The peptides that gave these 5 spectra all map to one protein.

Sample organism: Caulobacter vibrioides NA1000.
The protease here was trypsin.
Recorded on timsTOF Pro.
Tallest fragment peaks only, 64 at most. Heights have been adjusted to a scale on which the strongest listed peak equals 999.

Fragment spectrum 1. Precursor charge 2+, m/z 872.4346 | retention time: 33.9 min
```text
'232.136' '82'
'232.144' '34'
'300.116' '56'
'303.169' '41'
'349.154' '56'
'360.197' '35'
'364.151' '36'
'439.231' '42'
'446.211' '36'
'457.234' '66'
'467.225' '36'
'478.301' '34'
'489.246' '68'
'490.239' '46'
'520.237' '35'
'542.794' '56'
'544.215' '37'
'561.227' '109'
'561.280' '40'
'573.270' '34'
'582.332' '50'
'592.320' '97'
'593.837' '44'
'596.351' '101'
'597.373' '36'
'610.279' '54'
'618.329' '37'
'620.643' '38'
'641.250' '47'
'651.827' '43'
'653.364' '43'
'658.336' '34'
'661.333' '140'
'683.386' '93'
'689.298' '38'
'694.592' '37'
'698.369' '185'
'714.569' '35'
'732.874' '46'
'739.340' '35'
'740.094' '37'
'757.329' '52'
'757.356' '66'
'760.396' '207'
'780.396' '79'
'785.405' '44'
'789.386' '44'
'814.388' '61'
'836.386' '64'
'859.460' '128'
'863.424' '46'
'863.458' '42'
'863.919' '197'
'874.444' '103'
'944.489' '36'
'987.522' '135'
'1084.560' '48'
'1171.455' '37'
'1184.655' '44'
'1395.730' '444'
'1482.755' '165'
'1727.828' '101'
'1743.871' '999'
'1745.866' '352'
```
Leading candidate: FNSPDPVQVVTAEQGR, very strong
Peak labels: 1743.87 precursor; 1395.73 y13; 760.40 y7; 863.92 precursor-NH3++; 698.37 y13++; 1482.76 y14; 661.33 y6; 987.52 y9; 859.46 y8; 561.23 b5; 592.32 y11++; 489.25 y4; 757.36 b7; 349.15 b3; 641.25 b6-NH3; 732.87 y14-H2O++; 863.42 precursor-H2O++; 544.22 b5-NH3; 446.21 b4; 360.20 y3; 739.34 b7-H2O; 232.14 y2

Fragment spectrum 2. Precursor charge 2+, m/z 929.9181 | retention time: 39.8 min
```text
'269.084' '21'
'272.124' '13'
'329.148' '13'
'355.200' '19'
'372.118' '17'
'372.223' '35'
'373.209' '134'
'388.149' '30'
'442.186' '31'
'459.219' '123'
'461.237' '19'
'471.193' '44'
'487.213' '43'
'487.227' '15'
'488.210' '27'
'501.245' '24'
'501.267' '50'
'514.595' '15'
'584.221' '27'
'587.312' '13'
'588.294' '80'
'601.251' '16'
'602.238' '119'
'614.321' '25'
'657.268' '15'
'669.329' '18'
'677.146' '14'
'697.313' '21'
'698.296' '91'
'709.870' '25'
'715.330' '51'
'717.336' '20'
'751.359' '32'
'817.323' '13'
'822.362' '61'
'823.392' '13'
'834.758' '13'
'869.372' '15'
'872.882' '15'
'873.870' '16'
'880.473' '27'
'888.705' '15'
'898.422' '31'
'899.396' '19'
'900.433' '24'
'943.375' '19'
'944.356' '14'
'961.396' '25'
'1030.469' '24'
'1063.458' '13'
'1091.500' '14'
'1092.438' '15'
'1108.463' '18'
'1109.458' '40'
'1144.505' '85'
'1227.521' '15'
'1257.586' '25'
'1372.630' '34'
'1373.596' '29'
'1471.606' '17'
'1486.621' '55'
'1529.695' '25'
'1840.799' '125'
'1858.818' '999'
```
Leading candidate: NTDGVDLDMFYSQPQ(deam)K, strong
Peak labels: 1858.82 precursor; 373.21 y3; 459.22 a5; 602.24 b6; 698.30 b7-NH3; 1144.51 y9; 588.29 y5; 822.36 y14++; 1486.62 b13; 715.33 b7; 501.27 y4; 487.21 b5; 1372.63 y11; 751.36 y6; 898.42 y7; 388.15 b4; 584.22 b6-H2O; 1257.59 y10; 961.40 b9; 697.31 b7-H2O; 943.38 b9-H2O; 355.20 y3-H2O; 1108.46 b10; 872.88 y15++; 944.36 b9-NH3; 272.12 DGV internal

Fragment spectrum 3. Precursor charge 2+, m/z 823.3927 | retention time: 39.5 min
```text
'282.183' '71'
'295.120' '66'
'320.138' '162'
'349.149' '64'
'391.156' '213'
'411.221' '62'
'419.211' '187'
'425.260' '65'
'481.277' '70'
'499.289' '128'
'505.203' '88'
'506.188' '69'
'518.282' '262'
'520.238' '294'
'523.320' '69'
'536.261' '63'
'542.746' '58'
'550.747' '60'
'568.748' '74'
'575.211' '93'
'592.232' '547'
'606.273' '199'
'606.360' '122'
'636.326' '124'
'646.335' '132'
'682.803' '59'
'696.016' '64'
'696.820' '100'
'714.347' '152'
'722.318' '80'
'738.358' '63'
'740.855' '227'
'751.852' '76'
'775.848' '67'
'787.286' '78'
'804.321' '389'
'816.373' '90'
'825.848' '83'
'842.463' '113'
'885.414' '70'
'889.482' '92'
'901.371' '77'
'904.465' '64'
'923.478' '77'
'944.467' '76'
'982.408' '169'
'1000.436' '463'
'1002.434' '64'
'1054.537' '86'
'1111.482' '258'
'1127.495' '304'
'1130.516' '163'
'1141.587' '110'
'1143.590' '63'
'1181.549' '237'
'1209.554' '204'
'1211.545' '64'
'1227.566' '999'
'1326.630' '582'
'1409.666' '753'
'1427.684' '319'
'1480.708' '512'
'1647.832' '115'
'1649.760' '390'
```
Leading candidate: NEFNSPDPVQVVTAE, very strong
Peak labels: 1227.57 b11; 1409.67 b13-H2O; 1326.63 b12; 592.23 b5; 1480.71 b14-H2O; 1000.44 b9; 804.32 b7; 1427.68 b13; 518.28 y5; 1111.48 b10-NH3; 391.16 b3; 1209.55 b11-H2O; 419.21 y4; 982.41 b9-H2O; 646.34 y6; 842.46 y8; 1141.59 y11; 575.21 b5-NH3; 505.20 b4; 1054.54 y10; 787.29 b7-NH3; 901.37 b8; 523.32 PVQVV internal; 349.15 FNS internal

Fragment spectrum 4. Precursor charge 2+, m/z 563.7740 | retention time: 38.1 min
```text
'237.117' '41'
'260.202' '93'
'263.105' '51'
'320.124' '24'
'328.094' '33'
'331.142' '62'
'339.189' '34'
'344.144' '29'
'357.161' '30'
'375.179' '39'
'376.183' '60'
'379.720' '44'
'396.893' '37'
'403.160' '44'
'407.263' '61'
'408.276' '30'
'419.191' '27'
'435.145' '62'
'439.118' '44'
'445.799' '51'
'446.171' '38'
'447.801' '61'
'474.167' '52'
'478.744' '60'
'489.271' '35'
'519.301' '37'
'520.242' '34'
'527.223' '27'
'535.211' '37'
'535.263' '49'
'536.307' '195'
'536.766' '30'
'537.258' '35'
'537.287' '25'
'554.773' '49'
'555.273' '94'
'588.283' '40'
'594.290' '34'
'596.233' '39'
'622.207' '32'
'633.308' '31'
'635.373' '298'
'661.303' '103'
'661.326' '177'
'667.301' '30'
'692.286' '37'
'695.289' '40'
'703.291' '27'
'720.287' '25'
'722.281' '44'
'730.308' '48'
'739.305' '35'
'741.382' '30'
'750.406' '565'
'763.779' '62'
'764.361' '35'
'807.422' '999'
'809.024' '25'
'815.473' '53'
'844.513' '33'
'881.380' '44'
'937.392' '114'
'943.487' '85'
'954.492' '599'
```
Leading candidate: GDFGN(deam)VEFLK, very strong
Peak labels: 807.42 y7; 954.49 y8; 750.41 y6; 635.37 y5; 536.31 y4; 260.20 y2; 407.26 y3; 474.17 b5-H2O; 263.11 DF internal; 535.26 y9++; 554.77 precursor-H2O++; 692.29 a7; 489.27 VEFL internal; 344.14 N(deam)VE internal; 419.19 FGN(deam)V internal; 720.29 b7; 320.12 b3

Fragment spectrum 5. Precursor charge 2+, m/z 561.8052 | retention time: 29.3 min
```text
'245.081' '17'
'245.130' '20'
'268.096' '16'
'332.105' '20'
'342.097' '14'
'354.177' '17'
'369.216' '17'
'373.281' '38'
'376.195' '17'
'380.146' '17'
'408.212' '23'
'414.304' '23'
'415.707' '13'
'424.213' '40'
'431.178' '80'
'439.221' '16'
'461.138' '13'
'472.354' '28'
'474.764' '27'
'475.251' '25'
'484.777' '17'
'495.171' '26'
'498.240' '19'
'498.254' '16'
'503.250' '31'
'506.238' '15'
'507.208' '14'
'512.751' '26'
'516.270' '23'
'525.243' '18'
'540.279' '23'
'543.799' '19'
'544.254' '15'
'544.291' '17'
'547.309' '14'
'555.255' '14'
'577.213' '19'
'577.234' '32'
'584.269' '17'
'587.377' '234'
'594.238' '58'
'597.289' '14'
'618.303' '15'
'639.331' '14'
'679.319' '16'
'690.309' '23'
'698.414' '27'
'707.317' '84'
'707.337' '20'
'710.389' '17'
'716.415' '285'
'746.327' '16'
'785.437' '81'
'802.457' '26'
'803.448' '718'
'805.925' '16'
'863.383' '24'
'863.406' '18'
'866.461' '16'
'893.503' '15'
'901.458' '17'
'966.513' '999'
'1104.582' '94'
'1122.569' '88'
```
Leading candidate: GVYSQ(deam)DVILK, very strong
Peak labels: 966.51 y8; 803.45 y7; 716.42 y6; 587.38 y5; 785.44 y7-H2O; 431.18 SQ(deam)DV internal; 373.28 y3; 472.35 y4; 698.41 y6-H2O; 495.17 YSQ(deam)D internal; 475.25 y8-NH3++; 863.41 b8; 380.15 YSQ(deam) internal

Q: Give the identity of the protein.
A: TonB-dependent outer membrane receptor (CCNA_01155, A0A0H3C8S1).

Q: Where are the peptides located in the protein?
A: NEFNSPDPVQVVTAE (53-67), FNSPDPVQVVTAEQGR (55-70), NTDGVDLDMFYSQPQK (183-198), GDFGNVEFLK (437-446), GVYSQDVILK (461-470).

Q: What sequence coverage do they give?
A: They cover 6% of the protein, 54 of its 977 residues.